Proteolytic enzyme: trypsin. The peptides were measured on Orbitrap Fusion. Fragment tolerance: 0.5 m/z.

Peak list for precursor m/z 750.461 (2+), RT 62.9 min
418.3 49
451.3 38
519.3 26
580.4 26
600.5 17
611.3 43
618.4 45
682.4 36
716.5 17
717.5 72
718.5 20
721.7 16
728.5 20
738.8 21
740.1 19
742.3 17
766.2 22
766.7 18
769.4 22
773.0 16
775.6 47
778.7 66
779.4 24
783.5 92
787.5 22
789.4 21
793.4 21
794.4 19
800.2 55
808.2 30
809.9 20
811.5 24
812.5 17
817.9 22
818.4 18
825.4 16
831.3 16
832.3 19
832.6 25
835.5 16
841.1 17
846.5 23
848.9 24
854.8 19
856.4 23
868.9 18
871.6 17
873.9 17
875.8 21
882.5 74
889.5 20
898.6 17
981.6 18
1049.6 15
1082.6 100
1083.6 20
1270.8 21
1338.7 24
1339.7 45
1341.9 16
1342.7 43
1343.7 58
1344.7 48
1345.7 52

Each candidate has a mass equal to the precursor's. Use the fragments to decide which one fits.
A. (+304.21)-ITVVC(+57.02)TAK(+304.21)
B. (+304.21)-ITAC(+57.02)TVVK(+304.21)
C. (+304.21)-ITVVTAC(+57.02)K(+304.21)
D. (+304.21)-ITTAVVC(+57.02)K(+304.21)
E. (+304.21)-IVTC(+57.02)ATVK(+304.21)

(+304.21)-ITVVTAC(+57.02)K(+304.21), option C. b and y ions that find a matching peak: 10 for A, 6 for B, 14 for C, 9 for D and 7 for E.

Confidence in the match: confident
Annotation:
mz,ion
418.3,b1
451.3,y1
519.3,b2
600.5,b3-H2O
611.3,y2
618.4,b3
682.4,y3
717.5,b4
718.5,b4 iso1
783.5,y4
818.4,b5
871.6,b6-H2O
882.5,y5
889.5,b6
981.6,y6
1049.6,b7
1082.6,y7
1083.6,y7 iso1